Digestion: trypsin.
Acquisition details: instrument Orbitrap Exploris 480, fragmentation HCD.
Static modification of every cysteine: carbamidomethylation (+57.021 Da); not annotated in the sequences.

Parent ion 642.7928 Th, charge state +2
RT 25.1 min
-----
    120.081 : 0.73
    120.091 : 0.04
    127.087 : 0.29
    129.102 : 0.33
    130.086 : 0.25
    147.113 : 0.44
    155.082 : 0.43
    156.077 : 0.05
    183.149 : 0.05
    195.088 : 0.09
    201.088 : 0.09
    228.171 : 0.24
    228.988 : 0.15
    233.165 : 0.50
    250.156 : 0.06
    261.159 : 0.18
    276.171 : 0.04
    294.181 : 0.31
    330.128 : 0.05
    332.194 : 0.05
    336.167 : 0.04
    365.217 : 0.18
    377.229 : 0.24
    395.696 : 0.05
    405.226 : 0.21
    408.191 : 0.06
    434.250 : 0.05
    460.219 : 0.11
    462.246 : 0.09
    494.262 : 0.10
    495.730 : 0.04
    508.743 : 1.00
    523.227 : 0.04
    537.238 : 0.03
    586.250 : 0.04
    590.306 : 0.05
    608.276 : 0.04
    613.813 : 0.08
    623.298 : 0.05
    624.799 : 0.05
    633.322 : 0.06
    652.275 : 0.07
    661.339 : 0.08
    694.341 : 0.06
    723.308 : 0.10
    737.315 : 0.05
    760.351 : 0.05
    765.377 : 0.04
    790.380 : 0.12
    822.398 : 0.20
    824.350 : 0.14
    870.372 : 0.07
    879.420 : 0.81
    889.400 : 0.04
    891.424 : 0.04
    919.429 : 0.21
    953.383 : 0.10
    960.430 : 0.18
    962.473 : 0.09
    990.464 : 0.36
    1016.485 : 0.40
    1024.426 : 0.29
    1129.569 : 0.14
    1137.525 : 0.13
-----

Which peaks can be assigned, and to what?
147.113 [y1 +K], 408.191 [y3 +M[+15.9949]N], 537.238 [y4 +E], 608.276 [y5 +A], 737.315 [y6 +E], 824.350 [y7 +S], 953.383 [y8 +E], 1137.525 [y10 +IA], 261.159 [b2 +FI], 332.194 [b3 +A], 1024.426 [b9], 129.102 [y1-18], 130.086 [y1-17], 760.351 [y7-64], 960.430 [y9-64], 233.165 [a2], 330.128 [int EAE], 120.081 [immonium F]

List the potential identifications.
FIAESEAEM[+15.9949]NK
Reliability: 99%
Could also be: none in contention
Probably co-isolated: GPLHGGAAEEAFK (2+), giving 155.082 [b2], 294.181 [y2], 365.217 [y3], 405.226 [b4], 462.246 [b5], 494.262 [y4], 590.306 [b7], 661.339 [b8], 694.341 [y6], 765.377 [y7], 790.380 [b9], 822.398 [y8], 879.420 [y9], 919.429 [b10], 990.464 [b11], 1016.485 [y10], 1129.569 [y11]